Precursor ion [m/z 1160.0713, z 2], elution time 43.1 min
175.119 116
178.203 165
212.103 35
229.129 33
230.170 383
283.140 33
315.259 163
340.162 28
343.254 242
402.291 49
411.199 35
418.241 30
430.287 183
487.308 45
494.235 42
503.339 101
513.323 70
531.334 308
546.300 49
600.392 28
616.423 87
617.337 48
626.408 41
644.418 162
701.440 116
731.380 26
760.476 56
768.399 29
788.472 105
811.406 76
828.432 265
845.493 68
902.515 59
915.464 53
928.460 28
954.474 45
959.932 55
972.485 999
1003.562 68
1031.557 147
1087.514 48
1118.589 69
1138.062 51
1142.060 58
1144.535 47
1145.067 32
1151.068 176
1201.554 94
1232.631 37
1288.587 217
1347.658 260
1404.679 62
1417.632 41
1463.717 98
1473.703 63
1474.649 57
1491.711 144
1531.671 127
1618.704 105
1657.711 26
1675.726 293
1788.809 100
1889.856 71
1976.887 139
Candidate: [+229.1629]-LSTLGSGGESGGDGSPGGAGATAAR
P(correct): 99%
Also possible: none
PTMs: a TMT 6/10/11-plex tag on the N-terminus; Chemical formula: C90[13C]4H156N29[15N]O38; Monoisotopic mass: 2318.1301 Da; Error: -0.9 ppm; Backbone bonds with an ion: 20 of 24; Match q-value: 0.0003; Source protein: Membrane-associated progesterone receptor component 2 (Pgrmc2, Q80UU9); Position in protein: 10-34; Neutral mass: 2318.128 Da; Residues whose order the peaks leave open: G20-A21, T22-A24
Identified fragments:
175.119 116 y1+
178.203 165 n/a
212.103 35 PGG internal
229.129 33 y2-NH3+
230.170 383 intact tag
283.140 33 PGGA internal
315.259 163 a1+
340.162 28 PGGAG internal
343.254 242 b1+
402.291 49 a2+
411.199 35 PGGAGA internal
418.241 30 y4+
430.287 183 b2+
487.308 45 n/a
494.235 42 n/a
503.339 101 a3+
513.323 70 b3-H2O+
531.334 308 b3+
546.300 49 y6+
600.392 28 n/a
616.423 87 a4+
617.337 48 y7+
626.408 41 b4-H2O+
644.418 162 b4+
701.440 116 b5+
731.380 26 y9+
760.476 56 a6+
768.399 29 n/a
788.472 105 b6+
811.406 76 y10-NH3+
828.432 265 y10+
845.493 68 b7+
902.515 59 b8+
915.464 53 y11+
928.460 28 n/a
954.474 45 y12-H2O+
959.932 55 n/a
972.485 999 y12+
1003.562 68 a9+
1031.557 147 b9+
1087.514 48 y13+
1118.589 69 b10+
1138.062 51 n/a
1142.060 58 n/a
1144.535 47 y14+
1145.067 32 n/a
1151.068 176 parent-H2O++
1201.554 94 y15+
1232.631 37 b12+
1288.587 217 y16+
1347.658 260 b13+
1404.679 62 b14+
1417.632 41 y17+
1463.717 98 a15+
1473.703 63 b15-H2O+
1474.649 57 y18+
1491.711 144 b15+
1531.671 127 y19+
1618.704 105 y20+
1657.711 26 y21-H2O+
1675.726 293 y21+
1788.809 100 y22+
1889.856 71 y23+
1976.887 139 y24+

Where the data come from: Source species: Mus musculus. Conditions of this sample: run type: fraction series; material: liver; genotype: Hlcs floxed; time: 24 h fasted; tmt mix: eGFP-injected control and iCre-injected Hlcs liver knockout; fraction: 14. The proteins underwent trypsin digestion. Measured on Orbitrap Fusion Lumos (HCD).